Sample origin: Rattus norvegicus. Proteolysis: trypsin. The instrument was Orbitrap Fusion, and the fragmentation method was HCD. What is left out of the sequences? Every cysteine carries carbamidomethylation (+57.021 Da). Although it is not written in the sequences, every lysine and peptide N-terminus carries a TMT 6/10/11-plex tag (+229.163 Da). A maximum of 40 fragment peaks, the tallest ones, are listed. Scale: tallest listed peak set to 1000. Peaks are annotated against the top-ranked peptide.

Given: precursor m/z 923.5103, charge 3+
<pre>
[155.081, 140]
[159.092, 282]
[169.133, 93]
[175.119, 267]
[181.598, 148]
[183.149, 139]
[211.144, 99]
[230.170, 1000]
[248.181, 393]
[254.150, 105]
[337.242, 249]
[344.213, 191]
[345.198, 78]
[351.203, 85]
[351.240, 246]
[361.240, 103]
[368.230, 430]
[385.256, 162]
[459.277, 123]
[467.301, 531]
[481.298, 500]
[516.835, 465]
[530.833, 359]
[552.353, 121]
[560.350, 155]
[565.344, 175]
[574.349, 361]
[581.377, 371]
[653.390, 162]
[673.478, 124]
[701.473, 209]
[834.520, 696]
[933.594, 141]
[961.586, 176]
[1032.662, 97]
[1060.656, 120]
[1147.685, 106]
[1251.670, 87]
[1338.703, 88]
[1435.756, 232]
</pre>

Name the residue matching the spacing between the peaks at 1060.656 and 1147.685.
A gap of 87.029 fits serine (S), residue mass 87.032.

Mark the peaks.
175.119: y1 +R, 385.256: y3 +PL, 581.377: y5 +PV, 834.520: y8 +PGV, 1251.670: y13, 1338.703: y14 +S, 1435.756: y15 +P, 344.213: b1 +N, 701.473: b2 +K, 351.240: b2^2, 961.586: b4 +PY, 481.298: b4^2, 1060.656: b5 +V, 530.833: b5^2, 1147.685: b6 +S, 574.349: b6^2, 368.230: y3-NH3, 467.301: y4-NH3, 565.344: b6-H2O^2, 673.478: a2, 933.594: a4, 1032.662: a5, 155.081: internal-PG, 183.149: internal-PL-CO, 211.144: internal-PL, 254.150: internal-PGV, 351.203: internal-PGVP, 159.092: imm(W), 230.170: tag ion

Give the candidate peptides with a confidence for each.
NKPYVSWPSSGGSEPGVPVPLR (near certain)

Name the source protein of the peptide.
Serine/threonine-protein kinase MRCK beta (Cdc42bpb, Q7TT49), residues 1637 to 1658.

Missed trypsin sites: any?
None present.

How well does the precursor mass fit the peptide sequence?
Theoretical m/z 923.5094; mass error +1.0 ppm.